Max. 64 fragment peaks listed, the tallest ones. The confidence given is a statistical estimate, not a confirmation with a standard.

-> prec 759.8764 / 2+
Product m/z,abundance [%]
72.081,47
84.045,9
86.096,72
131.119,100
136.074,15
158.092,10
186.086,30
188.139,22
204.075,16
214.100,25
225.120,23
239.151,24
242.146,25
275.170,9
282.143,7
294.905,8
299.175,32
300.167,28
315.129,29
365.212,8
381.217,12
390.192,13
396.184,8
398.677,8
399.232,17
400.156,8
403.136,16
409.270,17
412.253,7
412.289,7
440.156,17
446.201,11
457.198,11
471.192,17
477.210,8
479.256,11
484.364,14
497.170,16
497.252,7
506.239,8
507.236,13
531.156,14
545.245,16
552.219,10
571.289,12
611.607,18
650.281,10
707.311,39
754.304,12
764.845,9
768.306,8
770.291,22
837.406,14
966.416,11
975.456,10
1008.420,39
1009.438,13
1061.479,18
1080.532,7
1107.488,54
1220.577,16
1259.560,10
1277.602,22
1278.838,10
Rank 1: LQGIVS(fo)WGSGC(cam)AQK
Match confidence: 90%
Formula: C65H103N19O21S
Theoretical neutral mass: 1517.7297 Da
Mass error: +5.6 ppm
Bonds covered: 8 of 13
Protein: Serine protease 1 (PRSS1, P00760)
Residues whose order the peaks leave open: L1-Q2, S6-W7, S9-G10, C11-A12, Q13-K14
Fragment annotation:
- y2, 275.170
- y4, 506.239
- y6, 650.281
- y7, 707.311
- y9, 1008.420
- y10, 1107.488
- y11, 1220.577
- y12, 1277.602
- b2, 242.146
- b3, 299.175
- b4, 412.253
- y10-H2O 2+, 545.245
- y12-H2O, 1259.560
- b2-NH3, 225.120
- b3-NH3, 282.143
- immonium V, 72.081
- immonium Q-NH3, 84.045
- immonium L/I, 86.096

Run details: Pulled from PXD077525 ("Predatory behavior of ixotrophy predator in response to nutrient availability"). Taxon: Saprospira sp. CCB-QB6. The study examines how the marine filamentous predatory bacterium Saprospira sp. CCB-QB6, which preys on Vibrio parahaemolyticus, adapts its secreted proteins to nutrient availability. Secretomes from axenic cultures grown under low-nutrient conditions (where predation occurs) and high-nutrient conditions (where it does not) were compared by shotgun proteomics, with three replicates each. Digestion protease: trypsin. Spectra were recorded on 6550 iFunnel Q-TOF LC/MS using CID fragmentation.